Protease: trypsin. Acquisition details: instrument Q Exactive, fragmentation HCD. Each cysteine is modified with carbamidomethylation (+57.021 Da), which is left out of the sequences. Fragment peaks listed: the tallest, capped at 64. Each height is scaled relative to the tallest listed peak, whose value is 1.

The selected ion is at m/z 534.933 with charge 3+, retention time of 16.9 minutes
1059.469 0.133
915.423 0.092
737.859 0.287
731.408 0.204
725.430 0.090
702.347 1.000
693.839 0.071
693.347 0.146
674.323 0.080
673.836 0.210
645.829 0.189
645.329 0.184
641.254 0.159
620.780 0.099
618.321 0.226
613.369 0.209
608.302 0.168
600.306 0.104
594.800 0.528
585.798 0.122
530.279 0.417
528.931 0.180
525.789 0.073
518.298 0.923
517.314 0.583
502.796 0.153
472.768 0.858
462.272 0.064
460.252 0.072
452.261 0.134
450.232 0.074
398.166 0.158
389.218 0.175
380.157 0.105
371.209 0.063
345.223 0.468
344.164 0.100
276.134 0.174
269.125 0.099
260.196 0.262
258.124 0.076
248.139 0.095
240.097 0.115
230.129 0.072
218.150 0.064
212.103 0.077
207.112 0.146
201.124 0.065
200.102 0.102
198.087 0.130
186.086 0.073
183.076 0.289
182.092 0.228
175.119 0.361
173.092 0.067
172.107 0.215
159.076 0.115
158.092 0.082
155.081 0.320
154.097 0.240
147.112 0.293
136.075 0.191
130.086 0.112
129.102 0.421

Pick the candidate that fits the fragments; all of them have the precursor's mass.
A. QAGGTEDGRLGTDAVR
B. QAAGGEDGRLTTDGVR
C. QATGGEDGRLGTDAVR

A

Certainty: 99%
Peak assignments:
702.35,y(14)++
472.77,y(9)++
594.80,y(11)++
345.22,y(3)
530.28,y(10)++
175.12,y(1)
183.08,b(2)-NH3
737.86,y(15)++
182.09,b(2)-H2O
618.32,y(6)
172.11,a(2)
673.84,y(13)++
731.41,y(7)
645.83,y(12)++ M+1
645.33,y(12)++
528.93,precursor-H2O+++
641.25,b(7)-H2O
398.17,b(5)-NH3
693.35,y(14)-H2O++
585.80,y(11)-H2O++
159.08,internal GT
240.10,b(3)-NH3
600.31,y(6)-H2O
200.10,b(2)
620.78,b(13)-H2O++
158.09,y(1)-NH3
186.09,internal AGG
460.25,y(4)
693.84,y(14)-NH3++